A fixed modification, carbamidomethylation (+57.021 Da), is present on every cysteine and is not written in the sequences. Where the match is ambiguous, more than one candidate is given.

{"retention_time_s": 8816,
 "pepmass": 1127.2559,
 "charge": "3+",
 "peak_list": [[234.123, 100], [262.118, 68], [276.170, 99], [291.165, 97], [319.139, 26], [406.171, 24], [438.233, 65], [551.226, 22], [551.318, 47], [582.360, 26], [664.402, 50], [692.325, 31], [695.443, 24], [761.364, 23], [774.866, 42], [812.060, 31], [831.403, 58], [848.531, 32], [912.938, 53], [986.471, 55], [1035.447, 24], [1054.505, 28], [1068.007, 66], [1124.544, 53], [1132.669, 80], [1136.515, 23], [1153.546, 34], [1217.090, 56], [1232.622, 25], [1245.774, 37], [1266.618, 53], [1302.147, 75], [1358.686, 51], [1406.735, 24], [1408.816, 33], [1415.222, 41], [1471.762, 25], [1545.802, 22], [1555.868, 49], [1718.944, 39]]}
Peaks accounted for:
291.165	y3 +KSG
438.233	y4 +F
551.318	y5 +L
664.402	y6 +L
848.531	y8 +AI
1132.669	y11 +GQV
1408.816	y13 +YL
1555.868	y14 +F
1718.944	y15 +Y
262.118	b2 +NF
319.139	b3 +G
406.171	b4 +S
1035.447	b9
774.866	b13 2+
831.403	b14 2+ +I
912.938	b15 2+ +Y
986.471	b16 2+ +F
1068.007	b17 2+ +Y
1124.544	b18 2+ +L
1217.090	b20 2+ +GQ
1266.618	b21 2+ +V
1302.147	b22 2+ +A
1358.686	b23 2+ +I
1415.222	b24 2+ +L
1471.762	b25 2+ +L
551.226	b5-H2O
692.325	b12-H2O 2+
234.123	a2
276.170	int(FK)
Best candidate: NFGSYVTHETKHFIYFYLGQVAILLFKSG (secure)
PTMs: none
Molecular formula: C164H235N37O41
Error: +0.5 ppm
Bond coverage: 17 of 28
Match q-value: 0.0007
Observed mass: 3378.746 Da

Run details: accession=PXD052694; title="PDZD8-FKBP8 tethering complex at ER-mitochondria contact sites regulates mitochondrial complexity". Species: Mus musculus. Experimental condition: strain: Neuro2a; material: cells; genotype: Pdzd8-V5-TurboID knock-in; treatment: biotin; dose: 50 µM; time: 30 min; medium: DMEM complete; extract: streptavidin-enriched biotinylated peptides. The sample was digested using trypsin. Acquisition was done on Q Exactive.